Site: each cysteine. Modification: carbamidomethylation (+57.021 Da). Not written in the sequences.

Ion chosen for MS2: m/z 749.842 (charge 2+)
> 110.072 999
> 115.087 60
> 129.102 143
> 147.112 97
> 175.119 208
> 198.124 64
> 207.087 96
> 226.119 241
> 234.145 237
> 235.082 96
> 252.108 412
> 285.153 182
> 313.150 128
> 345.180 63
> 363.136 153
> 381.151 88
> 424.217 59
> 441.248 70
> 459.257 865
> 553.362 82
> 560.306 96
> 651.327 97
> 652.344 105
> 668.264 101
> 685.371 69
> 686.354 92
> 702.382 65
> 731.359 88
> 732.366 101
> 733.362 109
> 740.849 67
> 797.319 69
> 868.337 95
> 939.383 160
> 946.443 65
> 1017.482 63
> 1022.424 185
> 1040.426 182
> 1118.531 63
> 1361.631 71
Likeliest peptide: HNETADEAATPQSK - 99%
Chemical formula: C60H95N19O26
Theoretical neutral mass: 1497.6696 Da
Share of listed intensity explained: 79%
Cleavages seen: 12 of 13
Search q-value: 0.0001
Protein: Nucleolar and coiled-body phosphoprotein 1 (Nolc1, P41777)
Protein positions: 593-606
Species: Rattus norvegicus
Neutral mass: 1497.669 Da
Order taken from the database: P11-Q12
Fragment assignments:
> 110.072 999 imm H
> 115.087 60 ?
> 129.102 143 y1-18
> 147.112 97 y1
> 175.119 208 ?
> 198.124 64 int(PQ-28)
> 207.087 96 ?
> 226.119 241 int(PQ)
> 234.145 237 y2
> 235.082 96 b2-17
> 252.108 412 b2
> 285.153 182 ?
> 313.150 128 int(PQS)
> 345.180 63 y3-17
> 363.136 153 b3-18
> 381.151 88 b3
> 424.217 59 ?
> 441.248 70 y4-18
> 459.257 865 y4
> 553.362 82 ?
> 560.306 96 y5
> 651.327 97 ?
> 652.344 105 ?
> 668.264 101 b6
> 685.371 69 ?
> 686.354 92 ?
> 702.382 65 y7
> 731.359 88 ?
> 732.366 101 ?
> 733.362 109 ?
> 740.849 67 precursor-18(2+)
> 797.319 69 b7
> 868.337 95 b8
> 939.383 160 b9
> 946.443 65 y9
> 1017.482 63 y10
> 1022.424 185 b10-18
> 1040.426 182 b10
> 1118.531 63 y11
> 1361.631 71 y13

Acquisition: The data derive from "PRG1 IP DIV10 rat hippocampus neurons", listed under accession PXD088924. Organism: Rattus norvegicus. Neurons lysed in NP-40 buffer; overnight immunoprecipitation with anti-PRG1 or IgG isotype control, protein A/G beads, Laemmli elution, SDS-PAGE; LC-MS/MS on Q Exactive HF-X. Enzymatic digestion was performed using trypsin. Analysis was carried out on Q Exactive HF-X. These are deconvoluted peaks, so an ion of higher charge, the precursor included, can appear at its 1+ m/z.